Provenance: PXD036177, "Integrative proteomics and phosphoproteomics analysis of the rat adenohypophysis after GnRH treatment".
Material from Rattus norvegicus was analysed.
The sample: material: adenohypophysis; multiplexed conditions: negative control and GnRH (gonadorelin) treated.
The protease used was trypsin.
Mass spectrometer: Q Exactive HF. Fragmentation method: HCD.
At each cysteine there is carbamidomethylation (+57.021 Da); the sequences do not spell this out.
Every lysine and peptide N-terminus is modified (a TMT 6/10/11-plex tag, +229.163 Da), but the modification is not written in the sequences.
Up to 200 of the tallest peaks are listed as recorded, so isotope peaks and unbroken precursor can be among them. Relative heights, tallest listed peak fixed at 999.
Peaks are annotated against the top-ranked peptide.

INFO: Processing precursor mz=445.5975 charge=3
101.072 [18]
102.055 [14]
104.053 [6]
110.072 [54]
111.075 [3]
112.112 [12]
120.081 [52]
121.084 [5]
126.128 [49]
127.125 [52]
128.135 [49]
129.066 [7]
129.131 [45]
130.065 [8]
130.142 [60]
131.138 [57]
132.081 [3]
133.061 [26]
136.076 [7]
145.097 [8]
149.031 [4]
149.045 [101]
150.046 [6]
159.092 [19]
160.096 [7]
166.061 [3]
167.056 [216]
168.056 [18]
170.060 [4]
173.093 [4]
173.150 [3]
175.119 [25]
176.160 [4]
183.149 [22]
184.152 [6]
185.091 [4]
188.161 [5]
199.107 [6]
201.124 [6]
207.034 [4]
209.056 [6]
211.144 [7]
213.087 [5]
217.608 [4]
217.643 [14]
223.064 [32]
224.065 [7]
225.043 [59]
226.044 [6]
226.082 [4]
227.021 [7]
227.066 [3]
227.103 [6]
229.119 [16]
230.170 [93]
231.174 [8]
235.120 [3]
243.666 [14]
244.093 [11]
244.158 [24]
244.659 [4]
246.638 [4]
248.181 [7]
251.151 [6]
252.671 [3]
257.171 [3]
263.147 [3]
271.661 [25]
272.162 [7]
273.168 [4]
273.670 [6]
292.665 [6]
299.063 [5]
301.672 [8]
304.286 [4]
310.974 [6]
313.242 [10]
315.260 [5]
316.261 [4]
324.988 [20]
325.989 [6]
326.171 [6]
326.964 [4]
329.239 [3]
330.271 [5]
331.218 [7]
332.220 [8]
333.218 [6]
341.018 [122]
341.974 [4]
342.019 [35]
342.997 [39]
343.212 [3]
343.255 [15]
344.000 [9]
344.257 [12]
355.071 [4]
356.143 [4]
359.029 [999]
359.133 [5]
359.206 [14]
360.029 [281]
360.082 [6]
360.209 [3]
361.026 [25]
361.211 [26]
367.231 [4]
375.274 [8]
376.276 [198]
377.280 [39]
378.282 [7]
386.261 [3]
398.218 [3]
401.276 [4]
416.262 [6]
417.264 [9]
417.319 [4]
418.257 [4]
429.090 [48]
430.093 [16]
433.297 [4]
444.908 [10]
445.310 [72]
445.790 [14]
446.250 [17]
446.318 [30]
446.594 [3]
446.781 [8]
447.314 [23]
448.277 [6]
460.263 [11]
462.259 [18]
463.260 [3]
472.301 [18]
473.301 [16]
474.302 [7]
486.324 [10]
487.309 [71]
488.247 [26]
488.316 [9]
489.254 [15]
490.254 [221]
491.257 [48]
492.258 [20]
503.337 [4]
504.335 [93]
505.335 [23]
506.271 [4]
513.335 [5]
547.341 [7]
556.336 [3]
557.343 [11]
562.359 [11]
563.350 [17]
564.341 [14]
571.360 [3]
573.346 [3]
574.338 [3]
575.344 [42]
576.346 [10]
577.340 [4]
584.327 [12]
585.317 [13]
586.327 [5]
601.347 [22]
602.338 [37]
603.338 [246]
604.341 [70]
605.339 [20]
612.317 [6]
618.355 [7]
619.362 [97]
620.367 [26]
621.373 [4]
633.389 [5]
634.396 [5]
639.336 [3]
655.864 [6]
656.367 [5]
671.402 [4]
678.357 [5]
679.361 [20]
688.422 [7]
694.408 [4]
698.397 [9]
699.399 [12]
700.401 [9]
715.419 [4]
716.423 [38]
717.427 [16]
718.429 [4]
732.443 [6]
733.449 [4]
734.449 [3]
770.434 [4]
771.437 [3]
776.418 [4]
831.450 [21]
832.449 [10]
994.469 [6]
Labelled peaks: 376.276 is y1 +K | 504.335 is y2 +Q | 252.671 is y2^2+ | 619.362 is y3 +D | 732.443 is y4 +L | 361.211 is b1 +M | 490.254 is b2 +E | 603.338 is b3 +L | 716.423 is b4 +L | 831.450 is b5 +D | 486.324 is y2-H2O | 487.309 is y2-NH3 | 244.158 is y2-NH3^2+ | 601.347 is y3-H2O | 602.338 is y3-NH3 | 301.672 is y3-NH3^2+ | 715.419 is y4-NH3 | 333.218 is a1 | 462.259 is a2 | 575.344 is a3 | 688.422 is a4 | 101.072 is imm Q | 102.055 is imm E | 104.053 is imm M | 230.170 is tag ion | 126.128 is reporter | 127.125 is reporter | 128.135 is reporter | 129.131 is reporter | 130.142 is reporter | 131.138 is reporter | 231.174 is tag ion isotope | 244.659 is y2-NH3^2+ isotope | 377.280 is y1 isotope | 378.282 is y1 2nd isotope | 463.260 is a2 isotope | 488.316 is y2-NH3 isotope | 491.257 is b2 isotope | 492.258 is b2 2nd isotope | 505.335 is y2 isotope | 576.346 is a3 isotope | 604.341 is b3 isotope | 605.339 is b3 2nd isotope | 620.367 is y3 isotope | 621.373 is y3 2nd isotope | 717.427 is b4 isotope | 718.429 is b4 2nd isotope | 733.449 is y4 isotope | 734.449 is y4 2nd isotope | 832.449 is b5 isotope
Suggested sequence: MELLDQK
Estimated confidence: secure, 98%
Elemental formula: C53[13C]8H105N11[15N]2O17S
Calculated monoisotopic mass: 1333.7681 Da
Mass error: +1.9 ppm
Explained intensity: 38%
Backbone bonds with an ion: 6 of 6
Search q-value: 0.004
Source protein: PRKCA-binding protein (Pick1, Q9EP80)
Measured neutral mass: 1333.771 Da
Residues whose order the peaks leave open: none